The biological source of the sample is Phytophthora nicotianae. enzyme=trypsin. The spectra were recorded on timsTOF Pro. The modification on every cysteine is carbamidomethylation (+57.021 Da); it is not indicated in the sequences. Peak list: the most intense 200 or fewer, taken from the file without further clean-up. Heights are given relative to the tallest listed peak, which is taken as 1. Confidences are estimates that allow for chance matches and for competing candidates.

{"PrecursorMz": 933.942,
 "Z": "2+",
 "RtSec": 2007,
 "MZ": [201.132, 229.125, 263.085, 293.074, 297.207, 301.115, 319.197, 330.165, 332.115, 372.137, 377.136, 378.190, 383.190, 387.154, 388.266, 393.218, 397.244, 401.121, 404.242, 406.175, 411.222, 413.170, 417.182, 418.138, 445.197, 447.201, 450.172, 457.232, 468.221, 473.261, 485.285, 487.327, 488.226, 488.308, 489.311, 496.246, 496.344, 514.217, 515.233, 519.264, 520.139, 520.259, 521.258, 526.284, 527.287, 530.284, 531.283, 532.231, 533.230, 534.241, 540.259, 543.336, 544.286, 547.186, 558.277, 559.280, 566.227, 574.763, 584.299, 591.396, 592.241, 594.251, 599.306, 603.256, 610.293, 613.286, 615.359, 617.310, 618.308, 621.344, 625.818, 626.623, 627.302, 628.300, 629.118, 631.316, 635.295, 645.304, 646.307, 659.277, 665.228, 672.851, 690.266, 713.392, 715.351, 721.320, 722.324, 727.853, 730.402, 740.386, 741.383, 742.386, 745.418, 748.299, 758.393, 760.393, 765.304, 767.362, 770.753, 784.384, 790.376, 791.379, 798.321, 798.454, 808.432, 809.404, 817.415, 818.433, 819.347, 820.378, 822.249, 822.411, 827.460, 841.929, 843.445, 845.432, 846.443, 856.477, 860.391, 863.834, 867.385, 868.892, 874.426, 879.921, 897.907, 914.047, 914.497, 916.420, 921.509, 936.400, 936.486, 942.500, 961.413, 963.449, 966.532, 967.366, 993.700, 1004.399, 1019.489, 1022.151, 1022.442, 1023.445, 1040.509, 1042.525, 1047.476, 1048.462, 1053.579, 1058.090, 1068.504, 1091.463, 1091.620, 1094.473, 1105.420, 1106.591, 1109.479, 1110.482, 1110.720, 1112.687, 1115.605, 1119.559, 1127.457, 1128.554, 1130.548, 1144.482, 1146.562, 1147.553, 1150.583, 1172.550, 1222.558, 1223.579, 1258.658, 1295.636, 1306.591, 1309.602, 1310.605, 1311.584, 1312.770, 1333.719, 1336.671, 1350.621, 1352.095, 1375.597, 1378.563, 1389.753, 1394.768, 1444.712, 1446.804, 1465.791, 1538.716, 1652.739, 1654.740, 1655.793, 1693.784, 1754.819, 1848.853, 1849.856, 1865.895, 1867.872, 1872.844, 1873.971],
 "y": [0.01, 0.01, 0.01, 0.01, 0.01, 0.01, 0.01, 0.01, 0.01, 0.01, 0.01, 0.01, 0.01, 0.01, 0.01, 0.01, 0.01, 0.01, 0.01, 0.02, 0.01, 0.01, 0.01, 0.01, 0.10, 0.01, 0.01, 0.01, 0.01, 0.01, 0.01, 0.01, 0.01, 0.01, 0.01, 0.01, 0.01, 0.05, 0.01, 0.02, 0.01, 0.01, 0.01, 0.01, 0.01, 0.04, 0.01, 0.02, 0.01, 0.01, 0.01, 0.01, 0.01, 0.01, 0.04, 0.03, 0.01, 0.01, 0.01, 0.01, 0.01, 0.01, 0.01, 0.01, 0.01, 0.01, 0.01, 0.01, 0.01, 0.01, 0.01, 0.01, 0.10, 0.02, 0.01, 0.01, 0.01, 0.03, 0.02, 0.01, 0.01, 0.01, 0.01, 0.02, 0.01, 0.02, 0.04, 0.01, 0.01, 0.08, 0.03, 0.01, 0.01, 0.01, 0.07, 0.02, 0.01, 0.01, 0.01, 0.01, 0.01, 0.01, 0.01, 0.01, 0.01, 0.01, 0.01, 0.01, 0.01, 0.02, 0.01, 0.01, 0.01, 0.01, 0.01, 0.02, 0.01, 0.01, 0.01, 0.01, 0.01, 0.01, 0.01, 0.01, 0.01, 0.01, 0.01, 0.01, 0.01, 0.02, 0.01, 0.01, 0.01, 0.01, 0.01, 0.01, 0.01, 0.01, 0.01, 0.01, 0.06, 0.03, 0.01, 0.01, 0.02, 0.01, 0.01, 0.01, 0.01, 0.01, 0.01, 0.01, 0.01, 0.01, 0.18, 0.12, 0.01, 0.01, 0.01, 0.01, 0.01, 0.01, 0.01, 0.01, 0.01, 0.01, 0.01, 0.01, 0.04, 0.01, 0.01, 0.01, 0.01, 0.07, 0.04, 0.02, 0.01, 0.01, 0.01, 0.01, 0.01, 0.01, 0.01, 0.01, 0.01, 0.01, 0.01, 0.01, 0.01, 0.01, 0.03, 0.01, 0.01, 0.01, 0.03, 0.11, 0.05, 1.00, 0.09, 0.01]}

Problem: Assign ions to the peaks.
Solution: y_3+ +YSH at 406.175; y_4+ +L at 519.264; y_6+ +SD at 721.320; y_7+ +V at 820.378; y_9+ +SD at 1022.442; y_10+ +S at 1109.479; y_11+ +I at 1222.558; y_12+ +S at 1309.602; y_15+ +DDL at 1652.739; b_3+ +ITD at 330.165; b_4+ +D at 445.197; b_5+ +L at 558.277; b_6+ +S at 645.304; b_7+ +I at 758.393; b_8+ +S at 845.432; b_10+ +SD at 1047.476; b_11+ +V at 1146.562; y_10-H2O+ at 1091.463; b_5-H2O+ at 540.259; b_6-H2O+ at 627.302; b_7-H2O+ at 740.386; b_11-H2O+ at 1128.554; b_16-H2O+ at 1693.784; a_5+ at 530.284; a_7+ at 730.402; a_10+ at 1019.489; a_5+ iso1 at 531.283; b_5+ iso1 at 559.280; b_6-H2O+ iso1 at 628.300; b_6+ iso1 at 646.307; b_7-H2O+ iso1 at 741.383; b_7-H2O+ iso2 at 742.386; b_8+ iso1 at 846.443; y_9+ iso1 at 1023.445; y_10+ iso1 at 1110.482; y_12+ iso1 at 1310.605

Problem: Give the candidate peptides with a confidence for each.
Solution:
1. ITDDLSISSDVSDLYSH, 99%